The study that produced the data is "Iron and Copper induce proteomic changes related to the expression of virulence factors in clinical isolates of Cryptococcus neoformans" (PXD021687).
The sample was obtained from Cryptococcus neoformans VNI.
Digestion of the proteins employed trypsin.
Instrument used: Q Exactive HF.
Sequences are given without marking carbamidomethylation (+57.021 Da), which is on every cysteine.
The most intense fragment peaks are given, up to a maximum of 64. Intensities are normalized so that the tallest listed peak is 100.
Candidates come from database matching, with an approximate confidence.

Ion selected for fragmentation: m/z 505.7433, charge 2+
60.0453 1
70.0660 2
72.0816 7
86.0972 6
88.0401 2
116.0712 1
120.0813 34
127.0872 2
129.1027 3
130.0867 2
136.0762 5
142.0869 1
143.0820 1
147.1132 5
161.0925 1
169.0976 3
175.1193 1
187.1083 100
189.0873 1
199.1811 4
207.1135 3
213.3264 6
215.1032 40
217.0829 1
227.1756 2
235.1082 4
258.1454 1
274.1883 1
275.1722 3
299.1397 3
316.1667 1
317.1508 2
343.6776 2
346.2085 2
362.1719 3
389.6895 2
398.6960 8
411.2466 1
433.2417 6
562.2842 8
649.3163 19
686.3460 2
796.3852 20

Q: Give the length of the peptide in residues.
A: It contains 9 residues.

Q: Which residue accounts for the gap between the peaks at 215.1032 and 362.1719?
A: Gap 147.0687: phenylalanine (F), residue mass 147.0684.

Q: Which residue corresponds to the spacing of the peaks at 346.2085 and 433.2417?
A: Gap: 87.0332 | Match: serine (S) | Residue mass: 87.0320

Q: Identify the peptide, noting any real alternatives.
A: DVFSESAQK, 99%

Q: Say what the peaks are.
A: 60.0453 = immonium S | 72.0816 = immonium V | 88.0401 = a1 | 120.0813 = immonium F | 129.1027 = y1-H2O | 130.0867 = y1-NH3 | 147.1132 = y1 | 187.1083 = a2 | 189.0873 = int(SE-CO) | 207.1135 = int(FS-CO) | 215.1032 = b2 | 217.0829 = int(SE) | 235.1082 = int(FS) | 258.1454 = y2-NH3 | 275.1722 = y2 | 346.2085 = y3 | 362.1719 = b3 | 389.6895 = y7-H2O^2 | 398.6960 = y7^2 | 433.2417 = y4 | 562.2842 = y5 | 649.3163 = y6 | 796.3852 = y7

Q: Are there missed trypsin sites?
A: It has none.

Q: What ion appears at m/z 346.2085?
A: Identity of m/z 346.2085: y3 - the last 3 residues (AQK), charge 1+.

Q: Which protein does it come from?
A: nitric oxide dioxygenase (CNAG_01464, J9VW78), residues 120 to 128.

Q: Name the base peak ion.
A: Peak m/z 187.1083 -> a2: the first 2 residues (DV), charge 1+, minus CO.